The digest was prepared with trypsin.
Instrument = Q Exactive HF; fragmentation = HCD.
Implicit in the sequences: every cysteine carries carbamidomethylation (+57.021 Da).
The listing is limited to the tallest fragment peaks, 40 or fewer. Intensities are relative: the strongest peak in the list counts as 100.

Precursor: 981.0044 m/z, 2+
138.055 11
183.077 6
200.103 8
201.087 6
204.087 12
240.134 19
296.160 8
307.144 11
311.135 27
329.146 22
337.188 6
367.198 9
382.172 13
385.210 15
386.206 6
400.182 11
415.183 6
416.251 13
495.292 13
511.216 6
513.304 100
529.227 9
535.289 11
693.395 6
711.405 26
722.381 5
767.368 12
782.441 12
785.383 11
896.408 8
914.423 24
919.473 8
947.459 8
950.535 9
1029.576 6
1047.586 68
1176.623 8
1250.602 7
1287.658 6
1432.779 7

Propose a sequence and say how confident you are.
EAQAEKQEPPAAPTPPTAK (confident)

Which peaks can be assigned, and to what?
183.077 [b2-H2O] | 200.103 [int(AQ)] | 201.087 [b2] | 240.134 [int(PAA)] | 296.160 [int(PTP)] | 311.135 [b3-H2O] | 329.146 [b3] | 337.188 [int(PPAA)] | 367.198 [int(APTP)] | 382.172 [b4-H2O] | 386.206 [int(EKQ)] | 400.182 [b4] | 416.251 [y4] | 495.292 [y5-H2O] | 511.216 [b5-H2O] | 513.304 [y5] | 529.227 [b5] | 535.289 [int(PPAAPT)] | 693.395 [y7-H2O] | 711.405 [y7] | 767.368 [b7-H2O] | 782.441 [y8] | 785.383 [b7] | 896.408 [b8-H2O] | 914.423 [b8] | 950.535 [y10] | 1029.576 [y11-H2O] | 1047.586 [y11] | 1176.623 [y12] | 1250.602 [b12] | 1287.658 [y13-NH3] | 1432.779 [y14]

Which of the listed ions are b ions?
b2, b3, b4, b5, b7, b8 and b12.

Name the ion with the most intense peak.
For m/z 513.304, the assignment is y5: the last 5 residues (PPTAK), charge 1+.

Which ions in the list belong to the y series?
y4, y5, y7, y8, y10, y11, y12 and y14.

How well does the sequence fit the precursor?
Computed m/z 981.0024, giving +2.1 ppm error.